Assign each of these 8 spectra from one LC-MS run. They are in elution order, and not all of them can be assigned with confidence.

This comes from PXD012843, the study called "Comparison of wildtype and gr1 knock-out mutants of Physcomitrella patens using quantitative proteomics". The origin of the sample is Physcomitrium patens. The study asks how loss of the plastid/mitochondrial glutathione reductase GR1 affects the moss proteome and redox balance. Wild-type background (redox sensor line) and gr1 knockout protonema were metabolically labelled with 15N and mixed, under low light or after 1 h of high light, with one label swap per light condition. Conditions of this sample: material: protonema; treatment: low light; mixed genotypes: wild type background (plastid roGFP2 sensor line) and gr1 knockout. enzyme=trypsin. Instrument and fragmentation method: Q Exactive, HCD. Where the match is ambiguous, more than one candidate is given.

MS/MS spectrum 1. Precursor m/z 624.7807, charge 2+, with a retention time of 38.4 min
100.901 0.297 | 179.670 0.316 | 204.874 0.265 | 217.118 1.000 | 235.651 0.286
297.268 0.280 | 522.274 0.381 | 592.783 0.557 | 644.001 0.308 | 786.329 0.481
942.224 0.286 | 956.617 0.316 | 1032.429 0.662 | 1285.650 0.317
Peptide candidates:
1. AREDGEQVM[+15.9949]PT [0.60]
2. another sequence or form [0.40]
Measured neutral mass: 1247.547 Da
Marked peaks: 217.118 -> y2, 786.329 -> b7, 1032.429 -> b9, 592.783 -> p-CH4SO²⁺

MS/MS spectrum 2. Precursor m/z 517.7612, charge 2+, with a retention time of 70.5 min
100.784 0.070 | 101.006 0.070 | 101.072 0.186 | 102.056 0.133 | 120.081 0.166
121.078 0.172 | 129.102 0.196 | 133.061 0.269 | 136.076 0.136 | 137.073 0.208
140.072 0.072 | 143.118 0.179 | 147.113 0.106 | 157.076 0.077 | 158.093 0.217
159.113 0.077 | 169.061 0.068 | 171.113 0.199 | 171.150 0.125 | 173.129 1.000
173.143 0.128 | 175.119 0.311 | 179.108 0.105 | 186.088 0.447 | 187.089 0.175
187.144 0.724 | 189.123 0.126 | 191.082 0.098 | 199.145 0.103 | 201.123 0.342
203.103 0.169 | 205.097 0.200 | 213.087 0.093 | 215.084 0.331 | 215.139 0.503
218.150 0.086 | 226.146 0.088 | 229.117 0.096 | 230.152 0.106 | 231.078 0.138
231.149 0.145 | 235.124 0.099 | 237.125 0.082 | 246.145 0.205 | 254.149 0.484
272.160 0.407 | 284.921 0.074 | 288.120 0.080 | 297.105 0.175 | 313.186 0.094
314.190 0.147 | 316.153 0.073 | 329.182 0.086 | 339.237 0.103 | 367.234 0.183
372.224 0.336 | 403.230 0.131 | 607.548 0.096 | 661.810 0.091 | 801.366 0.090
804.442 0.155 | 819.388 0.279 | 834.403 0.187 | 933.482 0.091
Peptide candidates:
1. TVDEFAPGAK [0.75]
2. another sequence or form [0.25]
Measured neutral mass: 1033.508 Da
Marked peaks: 147.113 -> y1, 218.150 -> y2, 372.224 -> y4, 834.403 -> y8, 933.482 -> y9, 201.123 -> b2, 316.153 -> b3, 129.102 -> y1-H2O, 173.129 -> a2, 102.056 -> E immonium, 120.081 -> F immonium

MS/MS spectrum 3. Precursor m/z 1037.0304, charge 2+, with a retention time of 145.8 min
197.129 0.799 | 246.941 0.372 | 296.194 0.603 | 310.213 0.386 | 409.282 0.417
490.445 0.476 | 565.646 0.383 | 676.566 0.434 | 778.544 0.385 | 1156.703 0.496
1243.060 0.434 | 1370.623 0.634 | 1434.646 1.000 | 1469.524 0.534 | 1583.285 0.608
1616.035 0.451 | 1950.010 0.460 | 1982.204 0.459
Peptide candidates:
1. VPVLQTPEGPIFESNAM[+15.9949]AR as its M+1 isotope [0.60]
2. another sequence or form [0.40]
Measured neutral mass: 2072.046 Da (M+1 peak)
Marked peaks: 1434.646 -> y13, 197.129 -> b2, 296.194 -> b3, 409.282 -> b4, 310.213 -> internal-PVL

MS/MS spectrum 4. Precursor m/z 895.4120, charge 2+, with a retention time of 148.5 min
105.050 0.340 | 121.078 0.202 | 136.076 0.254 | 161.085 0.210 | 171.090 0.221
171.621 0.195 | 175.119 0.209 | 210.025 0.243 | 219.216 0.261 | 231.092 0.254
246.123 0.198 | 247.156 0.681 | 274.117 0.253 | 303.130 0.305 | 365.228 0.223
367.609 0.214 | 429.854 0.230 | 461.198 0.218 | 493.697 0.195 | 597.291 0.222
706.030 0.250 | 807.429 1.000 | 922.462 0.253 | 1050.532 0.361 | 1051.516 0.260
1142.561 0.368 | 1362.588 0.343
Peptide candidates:
1. YEM[+15.9949]EGLQDPLSSFTR as its M+1 isotope [0.90]
Mods: oxidation on M3
Protein match: Uncharacterized protein (LOC112279995, A0A2K1KUS0)
Measured neutral mass: 1788.809 Da (M+1 peak)
Marked peaks: 175.119 -> y1, 597.291 -> y5, 807.429 -> y7, 922.462 -> y8, 1050.532 -> y9, 136.076 -> Y immonium

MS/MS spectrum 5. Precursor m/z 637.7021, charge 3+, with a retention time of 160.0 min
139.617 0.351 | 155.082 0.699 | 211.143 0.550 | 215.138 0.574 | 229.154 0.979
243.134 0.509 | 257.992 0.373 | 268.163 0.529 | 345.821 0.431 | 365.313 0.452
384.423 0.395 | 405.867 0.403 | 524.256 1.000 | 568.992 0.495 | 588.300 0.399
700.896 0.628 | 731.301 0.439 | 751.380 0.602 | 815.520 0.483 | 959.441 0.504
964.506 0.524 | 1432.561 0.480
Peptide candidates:
1. LEPGLPLIIGGVNIPHDR as its M+1 isotope [0.90]
Mods: none
Protein match: 2-C-methyl-D-erythritol 2,4-cyclodiphosphate synthase (LOC112280433, A0A2K1KV37)
Measured neutral mass: 1910.084 Da (M+1 peak)
Marked peaks: 524.256 -> y4, 751.380 -> y6, 964.506 -> y9, 700.896 -> y13²⁺, 243.134 -> b2, 215.138 -> a2, 268.163 -> internal-PGL

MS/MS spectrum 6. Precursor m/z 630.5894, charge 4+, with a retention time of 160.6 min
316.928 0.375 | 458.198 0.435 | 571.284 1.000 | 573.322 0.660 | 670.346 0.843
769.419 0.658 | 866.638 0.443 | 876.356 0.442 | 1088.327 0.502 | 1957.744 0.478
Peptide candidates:
1. RDADLVVLPTDAVLFEDPEFKK as its M+2 isotope [0.60]
2. another sequence or form [0.40]
Measured neutral mass: 2518.328 Da (M+2 peak)
Marked peaks: 458.198 -> b4, 571.284 -> b5, 670.346 -> b6, 769.419 -> b7

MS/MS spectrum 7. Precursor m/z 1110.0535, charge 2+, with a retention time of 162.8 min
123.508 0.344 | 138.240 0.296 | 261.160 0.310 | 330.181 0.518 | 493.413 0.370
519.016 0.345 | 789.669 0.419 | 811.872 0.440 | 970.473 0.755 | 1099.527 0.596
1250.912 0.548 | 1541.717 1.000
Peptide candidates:
1. FLSVTEPTLMEPNPNMEIR as its M+1 isotope [0.60]
2. another sequence or form [0.40]
Measured neutral mass: 2218.092 Da (M+1 peak)
Marked peaks: 970.473 -> y8, 1099.527 -> y9, 1541.717 -> y13, 261.160 -> b2, 330.181 -> b3-H2O

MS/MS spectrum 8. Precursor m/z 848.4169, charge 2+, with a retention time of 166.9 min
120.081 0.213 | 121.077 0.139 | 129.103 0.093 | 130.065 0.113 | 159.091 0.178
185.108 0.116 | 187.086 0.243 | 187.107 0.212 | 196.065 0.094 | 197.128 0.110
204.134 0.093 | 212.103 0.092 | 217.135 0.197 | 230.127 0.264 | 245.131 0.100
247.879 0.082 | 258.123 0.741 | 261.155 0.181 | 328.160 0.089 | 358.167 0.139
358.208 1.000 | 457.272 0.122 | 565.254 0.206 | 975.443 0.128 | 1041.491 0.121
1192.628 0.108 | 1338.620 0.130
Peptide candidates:
1. AWVEEMLDYTVPGGK as its M+1 isotope [0.90]
Mods: none
Protein match: Farnesyl diphosphate synthase (LOC112276317, A9SPQ1)
Measured neutral mass: 1694.819 Da (M+1 peak)
Marked peaks: 204.134 -> y2, 261.155 -> y3, 358.208 -> y4, 457.272 -> y5, 1338.620 -> y12, 258.123 -> b2, 129.103 -> y1-H2O, 187.107 -> y2-NH3, 230.127 -> a2, 197.128 -> internal-VP, 212.103 -> internal-PGG, 217.135 -> internal-ML-CO, 245.131 -> internal-ML, 159.091 -> W immonium